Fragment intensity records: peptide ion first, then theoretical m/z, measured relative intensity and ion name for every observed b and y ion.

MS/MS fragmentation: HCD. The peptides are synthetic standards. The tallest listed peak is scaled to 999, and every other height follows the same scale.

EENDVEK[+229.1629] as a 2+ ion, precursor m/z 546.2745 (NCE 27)
259.092 80 b2
373.135 20 b3
376.276 390 y1
417.232 50 y5^2+
488.162 80 b4
505.318 999 y2
587.231 20 b5
604.387 220 y3
719.414 130 y4
833.457 120 y5

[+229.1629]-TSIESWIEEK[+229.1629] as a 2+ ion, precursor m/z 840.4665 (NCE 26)
331.218 539 b1
376.276 869 y1
418.250 420 b2
505.318 769 y2
531.334 539 b3
634.361 739 y3
660.377 999 b4
933.488 769 b6
1020.556 899 y6
1046.572 549 b7
1149.599 629 y7
1175.615 529 b8
1262.683 210 y8
1304.657 470 b9
1349.715 490 y9

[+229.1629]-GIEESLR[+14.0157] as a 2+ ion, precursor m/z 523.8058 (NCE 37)
189.135 999 y1
287.192 130 b1
302.219 70 y2
389.251 310 y3
400.276 180 b2
518.293 220 y4
529.318 380 b3
647.336 140 y5
658.361 509 b4
745.393 829 b5
760.420 80 y6
858.477 240 b6

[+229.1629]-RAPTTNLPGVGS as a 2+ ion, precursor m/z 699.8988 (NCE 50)
106.050 150 y1
163.071 290 y2
262.140 40 y3
319.161 20 y4
386.271 839 b1
416.214 120 y5
435.753 999 b6^2+
457.308 200 b2
492.295 70 b7^2+
540.822 20 b8^2+
554.361 20 b3
569.333 10 b9^2+
655.409 80 b4
756.457 210 b5
870.500 979 b6
983.584 40 b7
1080.636 20 b8
1137.658 30 b9

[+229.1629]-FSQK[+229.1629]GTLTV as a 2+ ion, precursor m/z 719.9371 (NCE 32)
219.134 60 y2
377.239 240 b1
464.271 70 b2
475.297 210 b4^2+
503.808 110 b5^2+
531.821 10 y8^2+
554.332 589 b6^2+
592.329 70 b3
610.874 999 b7^2+
661.398 839 b8^2+
847.545 50 y6
949.587 10 b4
975.604 30 y7
1062.636 130 y8
1107.656 10 b6
1220.740 10 b7

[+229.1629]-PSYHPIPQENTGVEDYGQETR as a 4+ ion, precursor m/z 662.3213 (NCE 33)
175.119 100 y1
267.138 10 y4^2+
276.167 290 y2
357.692 120 b4^2+
377.180 50 y6^2+
405.209 210 y3
406.219 130 b5^2+
414.255 10 b2
462.761 460 b6^2+
511.287 50 b7^2+
533.268 170 y4
548.749 10 y9^2+
575.316 340 b8^2+
577.318 30 b3
590.289 999 y5
639.838 310 b9^2+
696.859 230 b10^2+
714.377 260 b4
747.383 90 b11^2+
753.353 559 y6
775.894 669 b12^2+
811.430 110 b5
825.428 170 b13^2+
868.380 529 y7
889.949 50 b14^2+
924.514 589 b6
947.463 150 b15^2+
997.422 549 y8
1096.491 60 y9
1153.512 80 y10

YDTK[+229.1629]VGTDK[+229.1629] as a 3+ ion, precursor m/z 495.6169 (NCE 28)
279.098 285 b2
369.205 428 b4^2+
376.276 380 y1
380.145 95 b3
418.739 143 b5^2+
491.303 333 y2
553.353 143 y6^2+
592.350 333 y3
603.877 190 y7^2+
649.372 999 y4
661.390 95 y8^2+
737.403 190 b4
748.440 190 y5

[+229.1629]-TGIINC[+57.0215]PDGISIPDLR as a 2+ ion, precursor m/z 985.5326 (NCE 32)
175.119 20 y1
288.203 170 y2
331.218 15 b1
388.239 15 b2
500.283 29 y4
501.323 39 b3
613.367 3 y5
614.407 31 b4
700.399 10 y6
728.450 22 b5
813.483 2 y7
870.504 87 y8
888.481 31 b6
985.531 999 y9
1082.584 25 y10
1100.561 59 b8
1157.582 7 b9
1242.615 14 y11
1270.666 14 b10
1356.658 22 y12
1357.698 20 b11
1469.742 19 y13
1470.782 25 b12
1582.826 2 y14
1639.847 10 y15
1682.862 42 b14
1795.946 3 b15